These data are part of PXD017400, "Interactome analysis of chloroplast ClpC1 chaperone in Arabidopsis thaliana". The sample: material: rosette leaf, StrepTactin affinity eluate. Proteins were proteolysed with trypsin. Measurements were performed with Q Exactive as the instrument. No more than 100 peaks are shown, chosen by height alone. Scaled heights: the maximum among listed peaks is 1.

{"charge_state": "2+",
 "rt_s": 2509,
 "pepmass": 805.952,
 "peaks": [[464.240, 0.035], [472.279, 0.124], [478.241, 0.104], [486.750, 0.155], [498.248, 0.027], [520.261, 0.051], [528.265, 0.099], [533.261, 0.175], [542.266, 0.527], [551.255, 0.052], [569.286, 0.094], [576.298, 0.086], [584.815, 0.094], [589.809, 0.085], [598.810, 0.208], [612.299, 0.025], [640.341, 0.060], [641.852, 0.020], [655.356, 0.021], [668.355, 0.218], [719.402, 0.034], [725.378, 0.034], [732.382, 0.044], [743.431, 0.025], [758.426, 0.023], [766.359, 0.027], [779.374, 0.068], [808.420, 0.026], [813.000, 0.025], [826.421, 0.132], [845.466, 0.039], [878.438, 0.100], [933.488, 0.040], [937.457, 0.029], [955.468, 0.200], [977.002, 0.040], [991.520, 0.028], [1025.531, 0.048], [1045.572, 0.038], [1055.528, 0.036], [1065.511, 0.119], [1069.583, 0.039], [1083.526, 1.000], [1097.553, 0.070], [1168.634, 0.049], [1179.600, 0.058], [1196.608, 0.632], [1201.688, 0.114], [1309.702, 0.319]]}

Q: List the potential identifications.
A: LGHNFVGTEQILLGL (0.99)

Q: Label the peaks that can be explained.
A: b10 = 1083.526, b11 = 1196.608, b10(2+) = 542.266, b12 = 1309.702, b6 = 668.355, b11(2+) = 598.810, b9 = 955.468, b10-18(2+) = 533.261, b8 = 826.421, b10-18 = 1065.511, b9(2+) = 478.241, b5 = 569.286, b11-18(2+) = 589.809, b11-17 = 1179.600, a10 = 1055.528, b7 = 725.378, b9-18 = 937.457, internal HNFV = 498.248, b8-18 = 808.420, b12(2+) = 655.356

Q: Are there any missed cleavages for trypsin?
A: Zero.